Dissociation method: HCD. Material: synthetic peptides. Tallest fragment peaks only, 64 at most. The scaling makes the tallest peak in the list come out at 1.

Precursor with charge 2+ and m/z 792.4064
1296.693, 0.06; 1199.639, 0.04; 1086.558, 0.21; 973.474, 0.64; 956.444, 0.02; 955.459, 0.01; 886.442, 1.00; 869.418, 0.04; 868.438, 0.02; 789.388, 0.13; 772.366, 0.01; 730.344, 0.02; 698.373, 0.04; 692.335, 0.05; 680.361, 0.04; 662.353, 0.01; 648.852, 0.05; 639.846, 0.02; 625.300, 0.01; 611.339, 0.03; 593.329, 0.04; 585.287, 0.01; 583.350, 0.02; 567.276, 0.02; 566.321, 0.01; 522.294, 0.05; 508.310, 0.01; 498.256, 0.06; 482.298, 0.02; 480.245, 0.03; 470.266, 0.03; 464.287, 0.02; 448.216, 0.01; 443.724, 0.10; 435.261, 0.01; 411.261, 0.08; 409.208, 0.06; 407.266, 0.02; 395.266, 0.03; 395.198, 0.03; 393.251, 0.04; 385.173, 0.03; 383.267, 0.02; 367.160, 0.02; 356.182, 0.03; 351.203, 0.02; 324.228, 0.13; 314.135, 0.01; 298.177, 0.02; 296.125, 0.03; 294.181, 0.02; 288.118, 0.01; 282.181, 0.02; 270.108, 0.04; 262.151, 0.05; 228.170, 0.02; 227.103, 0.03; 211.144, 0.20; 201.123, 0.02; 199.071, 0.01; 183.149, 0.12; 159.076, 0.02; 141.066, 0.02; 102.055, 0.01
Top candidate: ASEPLLSPPPFGESR
Certainty: near certain
Other possibilities: none in contention
PTMs: none
Calculated mass: 1582.7991 Da
Stretches of unproven order: A1-S2, P10-F11, G12-E13, S14-R15
Fragment assignments:
102.055: imm(E)
141.066: b2-H2O
159.076: b2
183.149: internal PL-CO
201.123: internal LS
211.144: internal PL
227.103: internal EP
262.151: y2
270.108: b3-H2O
288.118: b3
296.125: internal SEP-H2O
298.177: internal LSP
314.135: internal SEP
324.228: internal PLL
367.160: b4-H2O
385.173: b4
395.198: y7++
411.261: internal PLLS
443.724: y8++
448.216: y4
480.245: b5-H2O
498.256: b5
508.310: internal PLLSP
593.329: b6-H2O
611.339: b6
625.300: internal PPPFGE
639.846: y12-H2O++
648.852: y12++
680.361: b7-H2O
692.335: y6
698.373: b7
772.366: y7-NH3
789.388: y7
868.438: y8-H2O
869.418: y8-NH3
886.442: y8
955.459: y9-H2O
956.444: y9-NH3
973.474: y9
1086.558: y10
1199.639: y11
1296.693: y12